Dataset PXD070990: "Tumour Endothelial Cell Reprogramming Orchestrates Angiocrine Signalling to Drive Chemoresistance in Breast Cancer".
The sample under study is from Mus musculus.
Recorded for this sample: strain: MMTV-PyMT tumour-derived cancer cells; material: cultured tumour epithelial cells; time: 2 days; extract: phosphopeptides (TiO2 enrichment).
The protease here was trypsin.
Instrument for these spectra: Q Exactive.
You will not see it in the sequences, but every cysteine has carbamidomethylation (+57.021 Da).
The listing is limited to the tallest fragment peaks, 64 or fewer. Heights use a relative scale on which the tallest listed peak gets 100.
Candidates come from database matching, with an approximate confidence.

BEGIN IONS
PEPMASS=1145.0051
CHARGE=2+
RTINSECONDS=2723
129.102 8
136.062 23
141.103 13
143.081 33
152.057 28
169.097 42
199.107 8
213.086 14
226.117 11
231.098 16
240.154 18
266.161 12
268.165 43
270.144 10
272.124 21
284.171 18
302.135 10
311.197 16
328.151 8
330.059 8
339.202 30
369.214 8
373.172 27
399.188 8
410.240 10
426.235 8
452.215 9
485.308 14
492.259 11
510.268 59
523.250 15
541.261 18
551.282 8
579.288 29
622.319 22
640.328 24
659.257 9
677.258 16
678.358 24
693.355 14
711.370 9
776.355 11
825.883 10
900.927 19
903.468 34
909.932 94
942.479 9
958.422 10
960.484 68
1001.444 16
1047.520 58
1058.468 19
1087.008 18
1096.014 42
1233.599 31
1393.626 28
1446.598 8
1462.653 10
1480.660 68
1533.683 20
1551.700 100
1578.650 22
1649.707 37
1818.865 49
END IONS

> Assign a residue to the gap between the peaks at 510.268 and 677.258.
Measured gap 166.990 versus residue mass 166.998: a match to serine (S) with phosphorylation.

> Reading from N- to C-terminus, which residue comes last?
Residue: lysine (K).

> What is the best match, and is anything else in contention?
* AAETPAVASCWSGPQVS(ph)PEHK (prob. 99%)

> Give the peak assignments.
129.102 is y1-H2O | 141.103 is internal PA-CO | 143.081 is b2 | 169.097 is internal PA | 199.107 is internal TP | 213.086 is internal ET-H2O | 226.117 is internal PQ | 231.098 is internal ET | 266.161 is y2-H2O | 268.165 is internal PAV | 270.144 is internal TPA | 272.124 is b3 | 284.171 is y2 | 302.135 is internal AET | 328.151 is internal ETP | 339.202 is internal PAVA | 369.214 is internal TPAV | 373.172 is b4 | 399.188 is internal AETP | 426.235 is internal PAVAS | 452.215 is b5-H2O | 492.259 is y4-H2O | 510.268 is y4 | 523.250 is b6-H2O | 541.261 is b6 | 579.288 is y5-H3PO4 | 622.319 is b7-H2O | 640.328 is b7 | 659.257 is y5-H2O | 677.258 is y5 | 678.358 is y6-H3PO4 | 693.355 is b8-H2O | 711.370 is b8 | 776.355 is y14-H3PO4++ | 825.883 is y15-H3PO4++ | 903.468 is y8-H3PO4 | 909.932 is y17-H3PO4++ | 958.422 is b10 | 960.484 is y9-H3PO4 | 1001.444 is y8 | 1047.520 is y10-H3PO4 | 1058.468 is y9 | 1096.014 is p-H3PO4++ | 1233.599 is y11-H3PO4 | 1393.626 is y12-H3PO4 | 1480.660 is y13-H3PO4 | 1551.700 is y14-H3PO4 | 1578.650 is y13 | 1818.865 is y17-H3PO4

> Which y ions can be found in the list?
y2, y4, y5, y8, y9 and y13.

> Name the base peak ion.
The ion y14-H3PO4 gives the peak at m/z 1551.700; it corresponds to the last 14 residues (ASCWSGPQVSPEHK), charge 1+ after loss of phosphoric acid.

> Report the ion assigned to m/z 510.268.
Ion: y4. m/z: 510.268. Corresponds to the last 4 residues (PEHK), charge 1+.